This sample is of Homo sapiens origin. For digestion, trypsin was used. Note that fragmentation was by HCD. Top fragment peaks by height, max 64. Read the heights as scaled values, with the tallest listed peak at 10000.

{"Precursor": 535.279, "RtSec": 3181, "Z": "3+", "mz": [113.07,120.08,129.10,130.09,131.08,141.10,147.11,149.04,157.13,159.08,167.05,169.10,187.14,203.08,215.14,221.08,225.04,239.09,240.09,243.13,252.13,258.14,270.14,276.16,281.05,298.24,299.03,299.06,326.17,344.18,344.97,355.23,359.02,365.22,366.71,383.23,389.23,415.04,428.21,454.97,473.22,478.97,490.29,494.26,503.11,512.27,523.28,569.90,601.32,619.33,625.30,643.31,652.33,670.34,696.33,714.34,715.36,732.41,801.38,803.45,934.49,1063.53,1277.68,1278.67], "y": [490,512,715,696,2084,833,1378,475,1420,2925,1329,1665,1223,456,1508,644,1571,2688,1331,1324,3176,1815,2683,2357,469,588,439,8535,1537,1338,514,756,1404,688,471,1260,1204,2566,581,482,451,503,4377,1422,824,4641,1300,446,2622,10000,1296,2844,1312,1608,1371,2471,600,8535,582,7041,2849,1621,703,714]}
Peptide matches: {"ASPATIEMAIETLQ[Deamidated]K": "confident"}
Modifications: deamidation on Q14
Share of listed intensity explained: 69%
Backbone bonds with an ion: 11 of 14
From protein: Transcription factor RFX3 (RFX3, P48380)
Order taken from the database: A1-S2, P3-T5
Fragment ions: 129.10 (y1-H2O), 130.09 (y1-NH3), 131.08 (a2), 141.10 (int(PA-CO)), 147.11 (y1), 159.08 (b2), 169.10 (int(PA)), 187.14 (int(TI-CO)), 203.08 (int(MA)), 215.14 (int(TI)), 243.13 (int(IE)), 252.13 (int(PAT-H2O)), 258.14 (y2-H2O), 270.14 (int(PAT)), 276.16 (y2), 326.17 (int(TIE-H2O)), 344.18 (int(TIE)), 366.71 (y6++), 383.23 (int(PATI)), 389.23 (y3), 428.21 (b5), 473.22 (int(ETLQ[Deamidated])), 490.29 (y4), 512.27 (int(PATIE)), 523.28 (b6-H2O), 601.32 (y5-H2O), 619.33 (y5), 643.31 (int(PATIEM)), 652.33 (b7-H2O), 670.34 (b7), 732.41 (y6), 801.38 (b8), 803.45 (y7), 934.49 (y8), 1063.53 (y9)